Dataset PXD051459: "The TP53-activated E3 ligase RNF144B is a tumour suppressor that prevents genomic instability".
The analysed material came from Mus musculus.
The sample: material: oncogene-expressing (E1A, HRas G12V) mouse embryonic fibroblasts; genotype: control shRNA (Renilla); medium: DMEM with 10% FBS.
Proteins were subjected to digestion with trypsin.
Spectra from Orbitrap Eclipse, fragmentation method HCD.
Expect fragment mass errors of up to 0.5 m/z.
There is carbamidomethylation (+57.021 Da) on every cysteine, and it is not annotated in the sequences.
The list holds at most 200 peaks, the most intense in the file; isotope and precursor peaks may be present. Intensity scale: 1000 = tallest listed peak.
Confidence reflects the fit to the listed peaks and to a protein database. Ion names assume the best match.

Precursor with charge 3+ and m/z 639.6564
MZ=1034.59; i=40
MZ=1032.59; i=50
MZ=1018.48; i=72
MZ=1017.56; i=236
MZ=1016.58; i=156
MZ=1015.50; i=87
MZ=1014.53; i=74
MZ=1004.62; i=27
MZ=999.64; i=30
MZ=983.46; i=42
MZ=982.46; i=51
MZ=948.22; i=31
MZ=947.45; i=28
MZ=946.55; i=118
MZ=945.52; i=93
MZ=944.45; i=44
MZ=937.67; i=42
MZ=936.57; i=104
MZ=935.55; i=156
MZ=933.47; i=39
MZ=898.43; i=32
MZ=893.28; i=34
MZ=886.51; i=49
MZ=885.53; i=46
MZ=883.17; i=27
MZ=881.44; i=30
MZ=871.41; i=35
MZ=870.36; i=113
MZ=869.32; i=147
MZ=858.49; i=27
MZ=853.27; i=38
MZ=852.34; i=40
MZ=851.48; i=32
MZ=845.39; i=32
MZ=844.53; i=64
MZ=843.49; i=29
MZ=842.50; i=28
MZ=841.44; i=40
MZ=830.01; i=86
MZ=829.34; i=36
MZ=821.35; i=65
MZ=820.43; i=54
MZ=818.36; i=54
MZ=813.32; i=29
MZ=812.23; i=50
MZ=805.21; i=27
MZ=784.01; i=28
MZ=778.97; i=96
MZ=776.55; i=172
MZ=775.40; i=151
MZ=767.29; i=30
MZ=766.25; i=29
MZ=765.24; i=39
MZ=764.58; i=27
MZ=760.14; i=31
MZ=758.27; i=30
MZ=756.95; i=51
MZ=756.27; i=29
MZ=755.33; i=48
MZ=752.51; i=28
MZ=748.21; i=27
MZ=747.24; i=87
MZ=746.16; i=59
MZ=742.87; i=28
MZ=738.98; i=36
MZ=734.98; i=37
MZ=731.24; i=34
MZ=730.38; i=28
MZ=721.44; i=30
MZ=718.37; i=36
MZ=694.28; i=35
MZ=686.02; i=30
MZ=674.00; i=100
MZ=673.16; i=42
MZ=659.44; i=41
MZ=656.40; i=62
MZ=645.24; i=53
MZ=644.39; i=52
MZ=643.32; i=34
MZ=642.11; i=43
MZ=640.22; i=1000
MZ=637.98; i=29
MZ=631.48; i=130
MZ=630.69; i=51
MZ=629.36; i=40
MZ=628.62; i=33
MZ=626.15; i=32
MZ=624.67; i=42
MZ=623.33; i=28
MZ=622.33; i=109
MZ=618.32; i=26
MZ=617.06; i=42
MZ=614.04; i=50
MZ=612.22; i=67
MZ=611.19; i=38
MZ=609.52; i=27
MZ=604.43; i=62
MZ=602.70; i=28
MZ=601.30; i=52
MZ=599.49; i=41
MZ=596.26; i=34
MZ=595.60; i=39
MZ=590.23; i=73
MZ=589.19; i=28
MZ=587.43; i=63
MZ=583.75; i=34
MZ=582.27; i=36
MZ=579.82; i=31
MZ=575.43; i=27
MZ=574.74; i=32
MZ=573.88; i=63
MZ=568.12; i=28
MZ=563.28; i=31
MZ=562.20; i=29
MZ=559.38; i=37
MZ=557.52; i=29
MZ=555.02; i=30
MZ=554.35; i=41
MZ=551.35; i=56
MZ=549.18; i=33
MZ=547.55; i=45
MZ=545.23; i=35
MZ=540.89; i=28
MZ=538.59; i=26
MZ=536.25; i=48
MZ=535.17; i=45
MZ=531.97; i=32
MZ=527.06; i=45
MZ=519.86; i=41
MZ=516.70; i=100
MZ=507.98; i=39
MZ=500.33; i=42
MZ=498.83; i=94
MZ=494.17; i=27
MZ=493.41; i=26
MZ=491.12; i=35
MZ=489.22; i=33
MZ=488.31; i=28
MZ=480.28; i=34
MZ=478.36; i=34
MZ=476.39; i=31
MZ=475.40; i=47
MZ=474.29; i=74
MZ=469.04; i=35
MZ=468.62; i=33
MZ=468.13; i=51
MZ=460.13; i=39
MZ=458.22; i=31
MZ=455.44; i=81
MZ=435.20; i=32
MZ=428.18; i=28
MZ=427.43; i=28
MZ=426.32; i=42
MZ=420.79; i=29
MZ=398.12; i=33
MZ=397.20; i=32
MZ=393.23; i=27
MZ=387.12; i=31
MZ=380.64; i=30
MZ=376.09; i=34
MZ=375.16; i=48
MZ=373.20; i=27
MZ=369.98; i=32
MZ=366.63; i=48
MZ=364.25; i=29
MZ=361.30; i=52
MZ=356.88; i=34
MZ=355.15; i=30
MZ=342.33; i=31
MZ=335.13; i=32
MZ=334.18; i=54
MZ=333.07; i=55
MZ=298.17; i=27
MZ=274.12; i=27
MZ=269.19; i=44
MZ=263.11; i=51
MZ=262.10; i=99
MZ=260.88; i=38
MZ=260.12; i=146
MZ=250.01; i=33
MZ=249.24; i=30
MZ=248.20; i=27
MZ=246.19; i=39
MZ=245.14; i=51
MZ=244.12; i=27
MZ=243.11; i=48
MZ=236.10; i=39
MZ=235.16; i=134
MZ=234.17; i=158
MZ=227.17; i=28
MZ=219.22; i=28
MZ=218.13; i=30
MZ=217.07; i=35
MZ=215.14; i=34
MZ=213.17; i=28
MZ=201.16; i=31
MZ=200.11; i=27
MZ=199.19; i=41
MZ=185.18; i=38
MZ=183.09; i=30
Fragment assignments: 260.12: y2 | 361.30: y3 | 474.29: y4 | 587.43: y5 | 631.48: y12++ | 718.37: y6 | 755.33: b6 | 756.27: b6 13C | 775.40: y7 | 778.97: b14++ | 812.23: b7 | 813.32: b7 13C | 869.32: b8 | 935.55: y8 | 936.57: y8 13C | 982.46: b9
Match: MHWSNVGGLCGMILTLK
Assignment confidence: very strong, 99%
Chemical formula: C84H137N23O22S3
Precursor error: +0.2 ppm
Intensity explained: 13%
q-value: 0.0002
Precursor neutral mass: 1915.947 Da
Order not shown by the fragments: M1-N5, L16-K17